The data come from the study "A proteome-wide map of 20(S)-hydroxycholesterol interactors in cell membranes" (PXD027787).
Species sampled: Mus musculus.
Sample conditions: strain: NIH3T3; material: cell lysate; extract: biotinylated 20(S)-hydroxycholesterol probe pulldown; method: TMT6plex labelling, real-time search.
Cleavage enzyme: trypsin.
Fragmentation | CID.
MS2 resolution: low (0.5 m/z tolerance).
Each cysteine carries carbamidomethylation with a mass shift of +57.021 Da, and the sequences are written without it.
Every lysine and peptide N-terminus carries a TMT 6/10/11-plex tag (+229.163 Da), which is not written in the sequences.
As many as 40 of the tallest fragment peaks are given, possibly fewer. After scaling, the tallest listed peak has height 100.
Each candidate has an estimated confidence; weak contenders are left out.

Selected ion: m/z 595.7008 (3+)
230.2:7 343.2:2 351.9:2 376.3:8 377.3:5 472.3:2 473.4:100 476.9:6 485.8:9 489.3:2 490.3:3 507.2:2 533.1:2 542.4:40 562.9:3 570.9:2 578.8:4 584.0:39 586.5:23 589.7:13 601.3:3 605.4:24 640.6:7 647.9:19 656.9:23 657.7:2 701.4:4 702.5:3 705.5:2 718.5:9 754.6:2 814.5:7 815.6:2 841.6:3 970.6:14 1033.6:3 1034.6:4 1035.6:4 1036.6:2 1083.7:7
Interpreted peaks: b1 = 343.2, y4 2+ = 351.9, y1 = 376.3, y2 = 473.4, b7-H2O 2+ = 476.9, b7 2+ = 485.8, b8 2+ = 542.4, b9-H2O 2+ = 584.0, precursor-H2O 3+ = 589.7, y3 = 601.3, b4 = 640.6, b10-H2O 2+ = 647.9, b11 2+ = 705.5, b5 = 754.6, y5 = 815.6, b6 = 841.6, b7 = 970.6, b8 = 1083.7
Match: IIAINSELTQPK (0.99)
Modifications: only the fixed ones; Molecular formula: C75[13C]8H143N17[15N]2O23; Calculated monoisotopic mass: 1784.0813 Da; Intensity explained: 67%; Bond coverage: 9 of 11; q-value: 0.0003; Neutral mass: 1784.081 Da; Residues whose order the peaks leave open: I2-I4